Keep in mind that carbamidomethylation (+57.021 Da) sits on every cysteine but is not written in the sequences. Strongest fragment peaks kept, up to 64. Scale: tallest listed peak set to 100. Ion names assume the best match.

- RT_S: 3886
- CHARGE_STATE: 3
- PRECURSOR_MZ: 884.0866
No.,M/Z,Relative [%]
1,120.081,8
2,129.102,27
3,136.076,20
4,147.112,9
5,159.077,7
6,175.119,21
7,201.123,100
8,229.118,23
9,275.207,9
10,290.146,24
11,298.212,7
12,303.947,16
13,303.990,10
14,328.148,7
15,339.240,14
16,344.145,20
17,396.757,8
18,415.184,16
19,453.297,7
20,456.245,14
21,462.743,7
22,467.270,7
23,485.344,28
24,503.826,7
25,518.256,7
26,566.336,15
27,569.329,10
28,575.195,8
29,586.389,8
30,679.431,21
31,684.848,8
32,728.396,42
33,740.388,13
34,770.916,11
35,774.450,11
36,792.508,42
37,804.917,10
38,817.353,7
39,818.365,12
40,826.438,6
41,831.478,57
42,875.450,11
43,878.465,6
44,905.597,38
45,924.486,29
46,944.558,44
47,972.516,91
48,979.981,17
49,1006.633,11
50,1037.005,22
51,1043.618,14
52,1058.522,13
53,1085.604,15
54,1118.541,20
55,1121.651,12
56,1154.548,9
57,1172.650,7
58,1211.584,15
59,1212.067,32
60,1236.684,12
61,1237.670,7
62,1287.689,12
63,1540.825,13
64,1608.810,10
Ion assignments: 175.12 [y1] | 290.15 [y2] | 518.26 [y4] | 728.40 [y6] | 875.45 [y7] | 972.52 [y8] | 1085.60 [y9] | 1540.83 [y13] | 770.92 [y13^2] | 979.98 [y16^2] | 1037.01 [y17^2] | 1118.54 [y18^2] | 1211.58 [y20^2] | 229.12 [b2] | 344.15 [b3] | 415.18 [b4] | 826.44 [y14-H2O^2] | 201.12 [a2] | 328.15 [internal EPT] | 339.24 [internal KLP] | 456.25 [internal PTEK] | 569.33 [internal PTEKL] | 120.08 [immonium F] | 136.08 [immonium Y]
Likeliest peptide: DIN(deam)AYNCEEPTEKLPFPIIDDR (confident, 98%)
Molecular formula: C116H176N28O41S; Theoretical neutral mass: 2649.2268 Da; Intensity explained: 47%; Bonds covered: 13 of 21; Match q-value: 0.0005; Taxon: Homo sapiens; Precursor neutral mass: 2649.238 Da

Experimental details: Organism(s): Homo sapiens. The digest was prepared with trypsin. Acquisition: HCD on Q Exactive HF.